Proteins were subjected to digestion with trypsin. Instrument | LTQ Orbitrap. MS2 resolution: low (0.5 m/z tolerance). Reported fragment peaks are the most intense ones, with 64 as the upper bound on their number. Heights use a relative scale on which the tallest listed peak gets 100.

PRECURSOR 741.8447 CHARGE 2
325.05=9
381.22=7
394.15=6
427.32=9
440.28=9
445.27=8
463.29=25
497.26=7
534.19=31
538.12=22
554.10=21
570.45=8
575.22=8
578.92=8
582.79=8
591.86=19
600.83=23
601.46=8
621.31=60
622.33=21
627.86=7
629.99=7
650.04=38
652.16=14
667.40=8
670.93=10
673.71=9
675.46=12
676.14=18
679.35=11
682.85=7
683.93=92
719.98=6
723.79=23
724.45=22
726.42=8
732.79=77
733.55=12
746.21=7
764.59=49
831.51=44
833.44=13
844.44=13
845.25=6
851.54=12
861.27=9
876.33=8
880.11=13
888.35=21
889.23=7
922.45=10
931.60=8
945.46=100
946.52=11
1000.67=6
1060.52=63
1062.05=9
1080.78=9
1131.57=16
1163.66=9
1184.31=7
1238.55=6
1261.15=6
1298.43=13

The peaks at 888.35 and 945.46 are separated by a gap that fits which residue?
The two peaks differ by 57.11; this matches glycine (G), residue mass 57.02.

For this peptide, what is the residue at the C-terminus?
Lysine, K.

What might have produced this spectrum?
#1 AIS[+79.9663]ADGGPLSAGTTGK (confident, 99%)

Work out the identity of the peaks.
mz,ion
463.29,y5
534.19,y6
621.31,y7
831.51,y9
888.35,y10
945.46,y11
1060.52,y12
1131.57,y13
1298.43,y14
650.04,y14^2+
538.12,b5
652.16,b7
600.83,y14-98^2+
325.05,b4-98
440.28,b5-98
497.26,b6-98
554.10,b7-98
851.54,b10-98
922.45,b11-98
1238.55,b15-98
732.79,precursor-18^2+
622.33,y7 M+1
889.23,y10 M+1
946.52,y11 M+1

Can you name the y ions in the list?
y5, y6, y7, y9, y10, y11, y12, y13 and y14.

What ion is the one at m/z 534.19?
That's y6 at m/z 534.19, in other words the last 6 residues (AGTTGK), charge 1+.

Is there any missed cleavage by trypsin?
Zero missed sites.

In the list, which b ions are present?
b5 and b7.